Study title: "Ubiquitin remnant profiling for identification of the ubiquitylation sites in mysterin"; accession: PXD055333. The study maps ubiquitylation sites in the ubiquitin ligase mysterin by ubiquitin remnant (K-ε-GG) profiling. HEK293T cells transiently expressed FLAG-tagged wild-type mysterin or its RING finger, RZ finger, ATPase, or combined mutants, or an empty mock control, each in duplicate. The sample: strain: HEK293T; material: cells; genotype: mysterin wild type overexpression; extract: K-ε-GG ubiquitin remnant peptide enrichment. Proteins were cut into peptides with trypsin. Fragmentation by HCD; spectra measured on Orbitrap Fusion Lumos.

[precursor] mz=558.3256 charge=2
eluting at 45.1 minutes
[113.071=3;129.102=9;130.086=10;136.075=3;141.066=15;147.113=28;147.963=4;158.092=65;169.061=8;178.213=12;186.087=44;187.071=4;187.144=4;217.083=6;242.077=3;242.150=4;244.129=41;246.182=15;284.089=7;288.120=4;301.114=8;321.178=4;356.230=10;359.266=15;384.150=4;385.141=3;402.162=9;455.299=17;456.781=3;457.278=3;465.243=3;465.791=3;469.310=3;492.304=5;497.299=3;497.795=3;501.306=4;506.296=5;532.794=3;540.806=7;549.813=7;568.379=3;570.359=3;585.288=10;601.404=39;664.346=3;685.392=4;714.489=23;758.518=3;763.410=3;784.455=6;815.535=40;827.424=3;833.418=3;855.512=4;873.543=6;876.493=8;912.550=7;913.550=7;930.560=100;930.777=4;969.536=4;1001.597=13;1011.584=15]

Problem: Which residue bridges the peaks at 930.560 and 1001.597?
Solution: The step is 71.037; alanine (A) has residue mass 71.037 and matches it.

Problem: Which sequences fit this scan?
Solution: NADTIK(gg)LVK, secure

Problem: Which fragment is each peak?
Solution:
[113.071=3 unassigned;129.102=9 y1-H2O;130.086=10 y1-NH3;136.075=3 unassigned;141.066=15 unassigned;147.113=28 y1;147.963=4 unassigned;158.092=65 a2;169.061=8 b2-NH3;178.213=12 unassigned;186.087=44 b2;187.071=4 int. AD;187.144=4 unassigned;217.083=6 int. DT;242.077=3 unassigned;242.150=4 unassigned;244.129=41 unassigned;246.182=15 y2;284.089=7 b3-NH3;288.120=4 int. ADT;301.114=8 b3;321.178=4 unassigned;356.230=10 int. IK(gg);359.266=15 y3;384.150=4 b4-H2O;385.141=3 unassigned;402.162=9 b4;455.299=17 int. K(gg)LV;456.781=3 y7-H2O^2+;457.278=3 int. TIK(gg);465.243=3 unassigned;465.791=3 unassigned;469.310=3 int. IK(gg)L;492.304=5 y8-H2O^2+;497.299=3 unassigned;497.795=3 unassigned;501.306=4 y8^2+;506.296=5 unassigned;532.794=3 unassigned;540.806=7 unassigned;549.813=7 p-NH3^2+;568.379=3 int. IK(gg)LV;570.359=3 int. TIK(gg)L;585.288=10 unassigned;601.404=39 y4;664.346=3 unassigned;685.392=4 unassigned;714.489=23 y5;758.518=3 unassigned;763.410=3 unassigned;784.455=6 unassigned;815.535=40 y6;827.424=3 unassigned;833.418=3 unassigned;855.512=4 unassigned;873.543=6 unassigned;876.493=8 unassigned;912.550=7 y7-H2O;913.550=7 y7-H2O M+1;930.560=100 y7;930.777=4 unassigned;969.536=4 b8;1001.597=13 y8;1011.584=15 unassigned]

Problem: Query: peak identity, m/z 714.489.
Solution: The peak at m/z 714.489 belongs to y5, i.e. the last 5 residues (IKLVK), charge 1+.

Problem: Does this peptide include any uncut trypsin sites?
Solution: Zero missed sites.